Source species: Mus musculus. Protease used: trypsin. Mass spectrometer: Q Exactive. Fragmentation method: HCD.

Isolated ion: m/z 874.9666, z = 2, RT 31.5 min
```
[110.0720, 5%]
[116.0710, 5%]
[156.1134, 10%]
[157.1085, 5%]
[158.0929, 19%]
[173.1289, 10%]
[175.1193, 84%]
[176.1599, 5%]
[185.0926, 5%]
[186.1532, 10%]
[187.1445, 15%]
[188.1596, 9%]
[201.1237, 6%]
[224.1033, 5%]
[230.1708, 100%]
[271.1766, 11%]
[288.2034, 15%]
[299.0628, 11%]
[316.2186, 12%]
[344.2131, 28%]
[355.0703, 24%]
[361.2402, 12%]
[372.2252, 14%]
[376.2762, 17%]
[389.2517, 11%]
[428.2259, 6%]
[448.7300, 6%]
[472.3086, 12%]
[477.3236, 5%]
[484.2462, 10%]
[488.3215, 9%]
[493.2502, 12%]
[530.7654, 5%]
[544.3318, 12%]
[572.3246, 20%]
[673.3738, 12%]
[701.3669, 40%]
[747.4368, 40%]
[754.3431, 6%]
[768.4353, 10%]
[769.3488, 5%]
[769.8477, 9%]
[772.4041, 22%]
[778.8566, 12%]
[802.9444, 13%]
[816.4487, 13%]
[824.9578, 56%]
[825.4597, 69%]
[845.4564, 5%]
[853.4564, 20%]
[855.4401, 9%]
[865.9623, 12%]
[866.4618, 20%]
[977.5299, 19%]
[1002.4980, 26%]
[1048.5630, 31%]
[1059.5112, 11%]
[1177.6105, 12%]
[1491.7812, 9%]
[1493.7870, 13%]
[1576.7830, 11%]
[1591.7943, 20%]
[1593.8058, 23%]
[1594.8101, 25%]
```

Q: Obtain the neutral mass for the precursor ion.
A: 1747.919 Da, where the mass equals 2 times (m/z − 1.00728).

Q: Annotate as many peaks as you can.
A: intact tag (230.1708); y1 (175.1193); b3 (701.3669); y7 (747.4368); y10 (1048.5630); b1 (344.2131); b6 (1002.4980); b4 (772.4041); p-H2O^2+ isotope (866.4618); b2 (572.3246); y9 (977.5299); y1-NH3 (158.0929); y2 (288.2034); y3-NH3 (372.2252); a1 (316.2186); a3 (673.3738); y11 (1177.6105); a2 (544.3318); p-H2O^2+ (865.9623); y3 (389.2517); b7 (1059.5112); y2-NH3 (271.1766); internal TV-CO (173.1289); y4 (488.3215); b5-H2O (855.4401); internal TV (201.1237); y1-H2O (157.1085)

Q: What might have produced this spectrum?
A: (tmt)-NK(succ)EATEGTTVTLR
Chance of being right: 90%

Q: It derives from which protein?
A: Obscurin (Obscn, A2AAJ9), residues 3714 to 3726.